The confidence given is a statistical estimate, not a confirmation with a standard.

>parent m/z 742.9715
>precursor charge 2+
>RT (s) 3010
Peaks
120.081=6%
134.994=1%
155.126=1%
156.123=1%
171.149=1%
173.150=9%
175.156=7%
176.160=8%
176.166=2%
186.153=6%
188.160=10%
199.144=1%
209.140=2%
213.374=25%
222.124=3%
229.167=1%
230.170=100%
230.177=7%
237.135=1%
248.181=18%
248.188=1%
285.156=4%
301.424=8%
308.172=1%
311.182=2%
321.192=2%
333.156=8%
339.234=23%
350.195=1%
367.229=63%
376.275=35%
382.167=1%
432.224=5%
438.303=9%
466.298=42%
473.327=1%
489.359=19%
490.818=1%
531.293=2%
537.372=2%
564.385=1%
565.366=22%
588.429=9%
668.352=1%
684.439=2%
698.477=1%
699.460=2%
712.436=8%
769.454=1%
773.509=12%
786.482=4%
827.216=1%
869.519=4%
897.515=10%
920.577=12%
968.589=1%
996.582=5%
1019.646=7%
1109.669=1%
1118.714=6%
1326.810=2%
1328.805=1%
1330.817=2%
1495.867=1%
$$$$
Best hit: (+229.16)-HVVFGQVIK(+229.16), secure
Modifications: a TMT 6/10/11-plex tag on the N-terminus and a TMT 6/10/11-plex tag on K9; Formula: C65[13C]8H119N15[15N]2O15; Organism: Mus musculus; Precursor neutral mass: 1483.928 Da; Order not fixed by the main ion series: none
Peak assignments:
- 120.081: immonium F
- 171.149: int(VV-28)
- 199.144: int(VV)
- 230.170: intact tag
- 285.156: int(GQV)
- 333.156: int(FGQ)
- 339.234: a1
- 367.229: b1
- 376.275: y1
- 432.224: int(VFGQ)
- 438.303: a2
- 466.298: b2
- 489.359: y2
- 537.372: a3
- 565.366: b3
- 588.429: y3
- 684.439: a4
- 698.477: y4-18
- 699.460: y4-17
- 712.436: b4
- 769.454: b5
- 773.509: y5
- 869.519: a6
- 897.515: b6
- 920.577: y6
- 968.589: a7
- 996.582: b7
- 1019.646: y7
- 1109.669: b8
- 1118.714: y8

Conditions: Sampled organism(s): Mus musculus. The enzyme used for digestion was trypsin. Mass spectrometer: Q Exactive HF. Fragmentation method: HCD.